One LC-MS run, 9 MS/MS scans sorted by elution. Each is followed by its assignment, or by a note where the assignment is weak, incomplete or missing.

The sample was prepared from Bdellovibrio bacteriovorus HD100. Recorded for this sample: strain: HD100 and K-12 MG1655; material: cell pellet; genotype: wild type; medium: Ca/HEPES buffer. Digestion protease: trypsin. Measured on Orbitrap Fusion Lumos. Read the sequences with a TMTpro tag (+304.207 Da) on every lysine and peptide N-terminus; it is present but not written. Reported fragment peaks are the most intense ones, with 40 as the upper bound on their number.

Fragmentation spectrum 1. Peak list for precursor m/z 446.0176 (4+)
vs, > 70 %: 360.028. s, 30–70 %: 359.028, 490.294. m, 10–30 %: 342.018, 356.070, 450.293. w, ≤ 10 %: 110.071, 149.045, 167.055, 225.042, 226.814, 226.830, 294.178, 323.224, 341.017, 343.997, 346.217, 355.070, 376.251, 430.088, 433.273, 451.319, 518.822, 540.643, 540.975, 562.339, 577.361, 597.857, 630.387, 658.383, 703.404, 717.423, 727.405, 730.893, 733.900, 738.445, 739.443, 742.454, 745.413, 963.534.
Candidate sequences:
1. ANPLM[Oxidation]LQEIK, good, 90%
Modified residues: oxidation on M5
Matched intensity: 13%
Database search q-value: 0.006
Peaks accounted for:
  376.25 b1
  451.32 y1
  490.29 b2
  597.86 y7^2
  703.40 y9^2

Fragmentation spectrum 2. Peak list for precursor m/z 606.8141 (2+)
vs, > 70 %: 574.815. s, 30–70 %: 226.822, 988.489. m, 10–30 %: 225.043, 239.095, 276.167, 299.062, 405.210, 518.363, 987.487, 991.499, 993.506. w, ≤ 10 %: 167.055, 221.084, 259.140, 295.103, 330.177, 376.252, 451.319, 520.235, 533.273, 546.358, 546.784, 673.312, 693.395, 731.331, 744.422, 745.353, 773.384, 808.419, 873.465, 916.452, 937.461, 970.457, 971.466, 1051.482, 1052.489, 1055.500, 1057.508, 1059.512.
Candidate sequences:
1. AGIM[Oxidation]DETR, good, 90%
Modified residues: oxidation on M4
Matched intensity: 41%
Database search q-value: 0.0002
Peaks accounted for:
  259.14 y2-NH3
  276.17 y2
  376.25 b1
  405.21 y3
  518.36 a3
  520.24 y4
  546.36 b3
  574.82 precursor-CH4SO^2
  693.40 b4
  744.42 b5-CH4SO
  773.38 y7-CH4SO
  808.42 b5
  873.47 b6-CH4SO
  937.46 b6

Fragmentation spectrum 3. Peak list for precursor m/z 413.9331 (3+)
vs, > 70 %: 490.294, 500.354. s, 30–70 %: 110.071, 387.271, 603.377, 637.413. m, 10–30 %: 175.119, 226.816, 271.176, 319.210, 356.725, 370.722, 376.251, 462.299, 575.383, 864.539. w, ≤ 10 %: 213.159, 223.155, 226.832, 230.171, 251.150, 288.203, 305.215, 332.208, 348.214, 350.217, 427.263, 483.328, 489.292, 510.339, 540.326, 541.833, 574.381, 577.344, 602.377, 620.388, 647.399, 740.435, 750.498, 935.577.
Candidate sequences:
1. ANLHLVLR, firm, 99%
Modified residues: only the fixed ones
Matched intensity: 90%
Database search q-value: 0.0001
Peaks accounted for:
  110.07 immonium H
  175.12 y1
  213.16 internal LV
  223.16 internal LH-CO
  251.15 internal LH
  271.18 y2-NH3
  288.20 y2
  305.22 cleaved tag
  319.21 y5^2
  350.22 internal HLV
  370.72 b4^2
  376.25 b1
  387.27 y3
  427.26 b5^2
  462.30 a2
  483.33 y4-NH3
  490.29 b2
  500.35 y4
  575.38 a3
  603.38 b3
  620.39 y5-NH3
  637.41 y5
  740.44 b4
  750.50 y6
  864.54 y7

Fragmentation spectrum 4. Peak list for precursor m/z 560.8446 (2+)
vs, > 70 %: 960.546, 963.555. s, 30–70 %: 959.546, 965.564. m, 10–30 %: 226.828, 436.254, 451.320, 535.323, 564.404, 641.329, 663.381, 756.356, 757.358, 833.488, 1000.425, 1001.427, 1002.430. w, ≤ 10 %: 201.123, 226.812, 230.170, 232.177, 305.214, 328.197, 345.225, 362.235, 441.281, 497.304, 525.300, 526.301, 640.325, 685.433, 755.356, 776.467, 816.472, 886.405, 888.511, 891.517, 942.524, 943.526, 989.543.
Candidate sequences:
1. MVQIGIR, good, 90%
Modified residues: only the fixed ones
Matched intensity: 14%
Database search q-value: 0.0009
Peaks accounted for:
  305.21 cleaved tag
  328.20 y3-NH3
  345.23 y3
  436.25 b1
  441.28 y4-NH3
  535.32 b2
  663.38 b3
  685.43 y6
  776.47 b4
  833.49 b5

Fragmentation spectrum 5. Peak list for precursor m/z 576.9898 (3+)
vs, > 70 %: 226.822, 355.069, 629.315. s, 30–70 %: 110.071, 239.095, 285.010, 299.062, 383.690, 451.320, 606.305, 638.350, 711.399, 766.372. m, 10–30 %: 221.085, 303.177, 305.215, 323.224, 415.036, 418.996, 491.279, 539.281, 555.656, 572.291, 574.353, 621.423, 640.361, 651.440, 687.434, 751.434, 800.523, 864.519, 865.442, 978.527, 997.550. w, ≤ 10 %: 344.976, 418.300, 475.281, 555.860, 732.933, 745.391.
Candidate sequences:
1. SM[Oxidation]VLLVHGGPWGR, firm, 99%
Modified residues: oxidation on M2
Matched intensity: 41%
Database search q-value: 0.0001
Peaks accounted for:
  110.07 immonium H
  305.22 cleaved tag
  383.69 y7^2
  475.28 b2-CH4SO
  539.28 b2
  555.66 precursor-CH4SO^3
  572.29 y5
  574.35 b3-CH4SO
  629.32 y6
  638.35 b3
  687.43 b4-CH4SO
  751.43 b4
  766.37 y7
  800.52 b5-CH4SO
  864.52 b5
  865.44 y8
  978.53 y9

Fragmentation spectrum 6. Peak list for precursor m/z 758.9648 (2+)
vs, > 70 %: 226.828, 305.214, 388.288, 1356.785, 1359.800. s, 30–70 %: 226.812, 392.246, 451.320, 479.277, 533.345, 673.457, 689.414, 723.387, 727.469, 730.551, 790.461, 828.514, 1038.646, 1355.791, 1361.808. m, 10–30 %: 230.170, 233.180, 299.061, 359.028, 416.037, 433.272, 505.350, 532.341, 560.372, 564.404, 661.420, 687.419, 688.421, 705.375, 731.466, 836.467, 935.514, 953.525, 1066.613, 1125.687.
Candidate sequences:
1. SSPITYLK, firm, 99%
Modified residues: only the fixed ones
Matched intensity: 36%
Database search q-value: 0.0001
Peaks accounted for:
  305.21 cleaved tag
  392.25 b1
  451.32 y1
  479.28 b2
  564.40 y2
  661.42 a4
  689.41 b4
  727.47 y3
  790.46 b5
  828.51 y4
  935.51 b6-H2O
  953.53 b6
  1038.65 y6
  1066.61 b7
  1125.69 y7

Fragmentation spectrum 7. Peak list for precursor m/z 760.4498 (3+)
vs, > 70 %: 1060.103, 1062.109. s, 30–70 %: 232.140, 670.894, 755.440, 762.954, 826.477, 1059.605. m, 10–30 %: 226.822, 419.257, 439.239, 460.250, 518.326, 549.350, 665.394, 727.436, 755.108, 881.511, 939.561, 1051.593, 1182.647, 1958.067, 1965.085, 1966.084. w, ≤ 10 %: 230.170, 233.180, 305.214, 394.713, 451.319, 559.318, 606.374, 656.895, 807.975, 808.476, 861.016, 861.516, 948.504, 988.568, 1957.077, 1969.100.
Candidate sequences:
1. NVFKNEIAPVVVEGR, firm, 99%
Modified residues: only the fixed ones
Matched intensity: 46%
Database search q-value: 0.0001
Peaks accounted for:
  232.14 y2
  305.21 cleaved tag
  419.26 b1
  460.25 y4
  518.33 b2
  549.35 b4^2
  559.32 y5
  606.37 b5^2
  665.39 b3
  670.89 b6^2
  727.44 b7^2
  755.44 y7
  762.95 b8^2
  807.98 y12^2
  808.48 y12^2 13C
  826.48 y8
  861.02 b10^2
  861.52 b10^2 13C
  881.51 y13^2
  939.56 y9
  1182.65 y11

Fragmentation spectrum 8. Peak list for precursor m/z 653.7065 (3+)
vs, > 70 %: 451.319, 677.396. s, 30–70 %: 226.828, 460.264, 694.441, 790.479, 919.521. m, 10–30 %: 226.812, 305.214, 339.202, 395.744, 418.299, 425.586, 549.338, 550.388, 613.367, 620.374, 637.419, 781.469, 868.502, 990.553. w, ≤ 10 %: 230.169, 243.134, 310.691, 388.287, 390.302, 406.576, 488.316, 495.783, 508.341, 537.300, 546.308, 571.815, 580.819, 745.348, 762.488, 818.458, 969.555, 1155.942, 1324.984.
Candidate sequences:
1. LMAGLEATSSGSVK, firm, 99%
Modified residues: only the fixed ones
Matched intensity: 65%
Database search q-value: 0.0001
Peaks accounted for:
  243.13 internal LE
  305.21 cleaved tag
  390.30 a1
  418.30 b1
  451.32 y1
  549.34 b2
  550.39 y2
  620.37 b3
  637.42 y3
  677.40 b4
  694.44 y4
  762.49 a5
  781.47 y5
  790.48 b5
  868.50 y6
  919.52 b6
  969.56 y7
  990.55 b7

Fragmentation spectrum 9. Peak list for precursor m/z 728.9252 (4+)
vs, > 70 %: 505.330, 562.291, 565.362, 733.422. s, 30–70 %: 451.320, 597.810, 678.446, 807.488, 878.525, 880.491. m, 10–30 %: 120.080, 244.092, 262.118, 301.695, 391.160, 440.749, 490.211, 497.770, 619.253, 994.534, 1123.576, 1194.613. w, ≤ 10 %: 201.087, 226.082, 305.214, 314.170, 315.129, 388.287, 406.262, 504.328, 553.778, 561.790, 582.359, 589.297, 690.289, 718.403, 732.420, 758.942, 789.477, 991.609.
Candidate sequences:
1. GELNILPGHAPLITTLETGVMK, tentative, 60%
2. PVTSTHLDVFQKGLAQMK, speculative, 10%
3. something else, speculative, 30%
Peaks accounted for for the leading candidate:
  305.21 cleaved tag
  451.32 y1
  582.36 y2
  718.40 b4
  758.94 b12^2
Likely also present: TVPMFNEALAELNK [z=3] - b2 505.33, y2 565.36, y3 678.45, b4 733.42, y4 807.49, y5 878.53, b5 880.49, y6 991.61, b6 994.53, b7 1123.58, b8 1194.61